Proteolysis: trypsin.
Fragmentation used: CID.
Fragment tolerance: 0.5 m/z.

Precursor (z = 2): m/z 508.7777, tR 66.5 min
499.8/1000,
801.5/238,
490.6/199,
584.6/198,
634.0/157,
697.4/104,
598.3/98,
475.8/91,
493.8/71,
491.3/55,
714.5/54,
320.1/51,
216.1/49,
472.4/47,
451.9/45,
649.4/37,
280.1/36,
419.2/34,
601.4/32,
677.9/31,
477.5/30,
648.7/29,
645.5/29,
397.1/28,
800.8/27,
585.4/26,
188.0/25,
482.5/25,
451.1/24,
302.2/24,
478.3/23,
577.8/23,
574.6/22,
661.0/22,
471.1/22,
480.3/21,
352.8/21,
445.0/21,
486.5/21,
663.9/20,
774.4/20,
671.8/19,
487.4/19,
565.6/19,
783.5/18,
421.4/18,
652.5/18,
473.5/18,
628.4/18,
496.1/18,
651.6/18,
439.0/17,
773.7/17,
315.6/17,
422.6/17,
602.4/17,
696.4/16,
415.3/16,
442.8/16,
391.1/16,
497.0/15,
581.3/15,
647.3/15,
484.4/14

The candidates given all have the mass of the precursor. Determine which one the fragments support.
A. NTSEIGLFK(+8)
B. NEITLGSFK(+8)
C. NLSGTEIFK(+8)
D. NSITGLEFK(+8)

A, which is NTSEIGLFK(+8).

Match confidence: firm, 99%
Explained peaks: 302.2 y2 | 472.4 y4 | 714.5 y6 | 801.5 y7 | 216.1 b2 | 188.0 a2 | 697.4 b7-H2O or y6-NH3 | 499.8 precursor-H2O^2+ | 473.5 y4 13C